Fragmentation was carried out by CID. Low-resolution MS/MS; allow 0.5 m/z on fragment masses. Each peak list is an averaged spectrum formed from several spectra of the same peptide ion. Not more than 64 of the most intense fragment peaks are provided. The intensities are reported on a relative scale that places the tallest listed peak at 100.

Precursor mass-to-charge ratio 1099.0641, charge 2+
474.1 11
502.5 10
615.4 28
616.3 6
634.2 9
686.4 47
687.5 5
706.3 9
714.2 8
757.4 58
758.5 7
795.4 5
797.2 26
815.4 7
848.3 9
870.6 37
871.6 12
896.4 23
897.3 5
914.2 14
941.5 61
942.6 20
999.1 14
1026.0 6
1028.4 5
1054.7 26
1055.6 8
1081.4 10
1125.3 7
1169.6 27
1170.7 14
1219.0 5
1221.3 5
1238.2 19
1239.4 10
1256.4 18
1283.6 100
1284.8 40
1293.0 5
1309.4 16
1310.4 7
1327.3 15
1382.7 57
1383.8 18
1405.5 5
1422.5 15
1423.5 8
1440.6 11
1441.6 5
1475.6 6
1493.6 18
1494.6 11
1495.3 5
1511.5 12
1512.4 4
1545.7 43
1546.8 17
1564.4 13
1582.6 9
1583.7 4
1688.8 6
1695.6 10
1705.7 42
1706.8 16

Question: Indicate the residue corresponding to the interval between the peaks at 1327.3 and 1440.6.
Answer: Taking the difference yields 113.3, in agreement with leucine or isoleucine (L/I), residue mass 113.1.

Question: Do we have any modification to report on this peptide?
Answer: Yes; carbamidomethylation on C6.

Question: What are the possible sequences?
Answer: EASGFC[Carbamidomethyl]YVNDIALAALELLK
Estimated confidence: almost certain

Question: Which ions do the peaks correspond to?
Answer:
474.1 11 b(5)-18
502.5 10 unknown
615.4 28 y(5)
616.3 6 y(5) isotope
634.2 9 b(6)-18
686.4 47 y(6)
687.5 5 y(6) isotope
706.3 9 unknown
714.2 8 unknown
757.4 58 y(7)
758.5 7 y(7) isotope
795.4 5 unknown
797.2 26 b(7)-18
815.4 7 b(7)
848.3 9 unknown
870.6 37 y(8)
871.6 12 y(8) isotope
896.4 23 b(8)-18
897.3 5 b(8)-18 isotope
914.2 14 b(8)
941.5 61 y(9)
942.6 20 y(9) isotope
999.1 14 y(18)(2+)
1026.0 6 unknown
1028.4 5 b(9)
1054.7 26 y(10)
1055.6 8 y(10) isotope
1081.4 10 unknown
1125.3 7 b(10)-18
1169.6 27 y(11)
1170.7 14 y(11) isotope
1219.0 5 unknown
1221.3 5 unknown
1238.2 19 unknown
1239.4 10 unknown
1256.4 18 b(11)
1283.6 100 y(12)
1284.8 40 unknown
1293.0 5 unknown
1309.4 16 b(12)-18
1310.4 7 unknown
1327.3 15 b(12)
1382.7 57 y(13)
1383.8 18 y(13) isotope
1405.5 5 unknown
1422.5 15 b(13)-18
1423.5 8 unknown
1440.6 11 b(13)
1441.6 5 b(13) isotope
1475.6 6 unknown
1493.6 18 b(14)-18
1494.6 11 unknown
1495.3 5 unknown
1511.5 12 b(14)
1512.4 4 b(14) isotope
1545.7 43 y(14)
1546.8 17 y(14) isotope
1564.4 13 unknown
1582.6 9 b(15)
1583.7 4 b(15) isotope
1688.8 6 y(15)-17
1695.6 10 b(16)
1705.7 42 y(15)
1706.8 16 y(15) isotope

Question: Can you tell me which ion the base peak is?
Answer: m/z: 1283.6 | Ion: y(12) | Description: the last 12 residues (NDIALAALELLK), charge 1+